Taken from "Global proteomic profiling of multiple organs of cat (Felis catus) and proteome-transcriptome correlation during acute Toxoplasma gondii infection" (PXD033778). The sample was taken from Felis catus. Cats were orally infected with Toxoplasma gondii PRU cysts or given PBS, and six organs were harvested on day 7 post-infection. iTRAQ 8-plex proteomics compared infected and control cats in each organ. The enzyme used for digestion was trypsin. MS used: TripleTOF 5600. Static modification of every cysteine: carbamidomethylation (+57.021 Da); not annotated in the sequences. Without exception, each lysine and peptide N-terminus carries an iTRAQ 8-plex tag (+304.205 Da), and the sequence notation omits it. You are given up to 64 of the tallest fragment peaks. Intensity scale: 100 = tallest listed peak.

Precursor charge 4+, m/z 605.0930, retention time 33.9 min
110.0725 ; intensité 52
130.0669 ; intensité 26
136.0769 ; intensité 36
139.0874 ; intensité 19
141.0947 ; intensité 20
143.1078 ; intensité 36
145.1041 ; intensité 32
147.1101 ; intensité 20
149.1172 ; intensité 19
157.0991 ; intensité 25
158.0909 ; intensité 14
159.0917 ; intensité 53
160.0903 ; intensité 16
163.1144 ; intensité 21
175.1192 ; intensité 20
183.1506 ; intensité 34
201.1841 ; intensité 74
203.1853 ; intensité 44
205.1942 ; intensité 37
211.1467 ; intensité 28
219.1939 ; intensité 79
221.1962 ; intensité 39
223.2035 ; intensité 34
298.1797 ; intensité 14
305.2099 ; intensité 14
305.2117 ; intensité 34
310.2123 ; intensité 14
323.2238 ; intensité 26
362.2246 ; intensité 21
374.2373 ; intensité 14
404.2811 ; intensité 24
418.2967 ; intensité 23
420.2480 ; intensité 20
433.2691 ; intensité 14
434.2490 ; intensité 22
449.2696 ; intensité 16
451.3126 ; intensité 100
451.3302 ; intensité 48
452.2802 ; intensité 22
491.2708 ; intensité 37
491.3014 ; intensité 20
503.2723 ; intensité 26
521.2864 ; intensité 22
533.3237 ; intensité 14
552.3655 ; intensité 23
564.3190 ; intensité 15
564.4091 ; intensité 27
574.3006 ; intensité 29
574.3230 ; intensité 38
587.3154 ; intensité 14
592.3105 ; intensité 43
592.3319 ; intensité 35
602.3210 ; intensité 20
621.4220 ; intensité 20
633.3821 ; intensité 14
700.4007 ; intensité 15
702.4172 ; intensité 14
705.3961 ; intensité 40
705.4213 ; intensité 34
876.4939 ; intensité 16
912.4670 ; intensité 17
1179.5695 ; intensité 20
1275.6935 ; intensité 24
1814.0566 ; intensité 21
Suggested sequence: GETLLSPLVMCGPHGLK
Conf.: 90%
Also possible: none
Modified residues: only the fixed ones | Molecular formula: C93[13C]14H181N27[15N]2O29S2 | Calculated monoisotopic mass: 2416.3432 Da | Mass error: -0.1 ppm | Bond coverage: 7 of 16 | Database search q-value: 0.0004 | Protein match: Tight junction protein 1 (TJP1, A0ABI7WLL3) | Residues: 1930-1946 | Organism: Felis catus | Order taken from the database: G1-E2, L5-V9, M10-H14
Fragment annotation: 451.31 is y1, 564.41 is y2, 621.42 is y3, 602.32 is y8(2+), 491.27 is b2, 592.33 is b3, 705.40 is b4, 574.32 is b3-H2O, 564.32 is a3, 310.21 is internal PLV, 110.07 is immonium H, 305.21 is tag ion